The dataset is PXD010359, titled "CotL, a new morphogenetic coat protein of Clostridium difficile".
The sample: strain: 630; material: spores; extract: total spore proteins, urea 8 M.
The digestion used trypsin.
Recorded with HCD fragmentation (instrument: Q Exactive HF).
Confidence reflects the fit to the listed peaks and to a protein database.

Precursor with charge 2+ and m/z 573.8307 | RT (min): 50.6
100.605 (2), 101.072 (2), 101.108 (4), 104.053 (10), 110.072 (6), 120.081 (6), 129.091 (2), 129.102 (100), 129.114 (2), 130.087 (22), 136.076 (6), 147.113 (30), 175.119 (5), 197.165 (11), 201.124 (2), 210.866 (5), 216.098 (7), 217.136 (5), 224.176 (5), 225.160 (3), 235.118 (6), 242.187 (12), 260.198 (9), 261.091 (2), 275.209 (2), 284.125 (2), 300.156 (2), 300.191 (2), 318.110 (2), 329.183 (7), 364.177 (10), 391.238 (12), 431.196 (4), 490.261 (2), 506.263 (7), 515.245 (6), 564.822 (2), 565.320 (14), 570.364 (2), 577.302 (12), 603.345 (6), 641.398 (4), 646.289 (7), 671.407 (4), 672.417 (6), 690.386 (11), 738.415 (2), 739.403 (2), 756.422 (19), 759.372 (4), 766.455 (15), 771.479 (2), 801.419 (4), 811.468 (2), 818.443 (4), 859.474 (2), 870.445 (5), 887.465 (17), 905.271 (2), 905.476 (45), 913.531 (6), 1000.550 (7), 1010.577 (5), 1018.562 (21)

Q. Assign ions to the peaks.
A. 101.072 = immonium Q, 101.108 = a1, 104.053 = immonium M, 129.102 = y1-H2O, 130.087 = y1-NH3, 147.113 = y1, 201.124 = int. LS, 216.098 = int. SQ, 224.176 = b2-H2O, 225.160 = b2-NH3, 242.187 = b2, 260.198 = y2, 300.156 = int. IAD, 318.110 = int. ADM, 329.183 = int. LSQ, 391.238 = y3, 431.196 = int. IADM, 506.263 = y4, 564.822 = precursor-H2O++, 565.320 = precursor-NH3++, 570.364 = b5, 577.302 = y5, 641.398 = b6, 690.386 = y6, 738.415 = b7-H2O, 739.403 = b7-NH3, 756.422 = b7, 801.419 = y7-NH3, 818.443 = y7, 859.474 = a8, 870.445 = b8-NH3, 887.465 = b8, 905.476 = y8, 1000.550 = b9, 1018.562 = y9

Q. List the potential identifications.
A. KLSQIADMIK
Match confidence: secure, 99%

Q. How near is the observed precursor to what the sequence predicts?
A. The expected m/z is 573.8312, making the error -0.9 ppm.

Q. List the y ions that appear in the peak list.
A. y1, y2, y3, y4, y5, y6, y7, y8 and y9.

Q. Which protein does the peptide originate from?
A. Uridine kinase (CD630_05570, Q189A1), residues 276 to 285.

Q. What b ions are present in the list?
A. b2, b5, b6, b7, b8 and b9.